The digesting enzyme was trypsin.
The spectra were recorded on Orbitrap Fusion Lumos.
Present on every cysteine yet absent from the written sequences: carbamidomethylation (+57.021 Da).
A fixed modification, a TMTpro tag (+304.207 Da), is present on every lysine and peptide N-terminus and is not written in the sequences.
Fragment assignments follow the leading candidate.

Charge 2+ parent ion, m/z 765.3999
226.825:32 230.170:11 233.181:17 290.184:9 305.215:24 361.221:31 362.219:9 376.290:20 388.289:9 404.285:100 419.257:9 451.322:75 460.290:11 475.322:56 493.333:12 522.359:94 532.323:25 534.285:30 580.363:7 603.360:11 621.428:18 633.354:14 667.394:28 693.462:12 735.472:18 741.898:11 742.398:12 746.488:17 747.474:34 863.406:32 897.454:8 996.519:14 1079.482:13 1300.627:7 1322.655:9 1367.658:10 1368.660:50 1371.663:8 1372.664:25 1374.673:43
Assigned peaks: 451.322 [y1], 580.363 [y2], 667.394 [y3], 897.454 [y5], 996.519 [y6], 419.257 [b1], 534.285 [b2], 633.354 [b3], 863.406 [b5], 1079.482 [b7], 305.215 [tag ion]
Candidate: NDVS[+27.9949]DSEK (prob. 90%)
Formula: C51[13C]14H106N12[15N]4O25
Calculated monoisotopic mass: 1528.7866 Da
Precursor error: -0.9 ppm
Intensity explained: 26%
Backbone bonds with an ion: 6 of 7
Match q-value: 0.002
Measured neutral mass: 1528.785 Da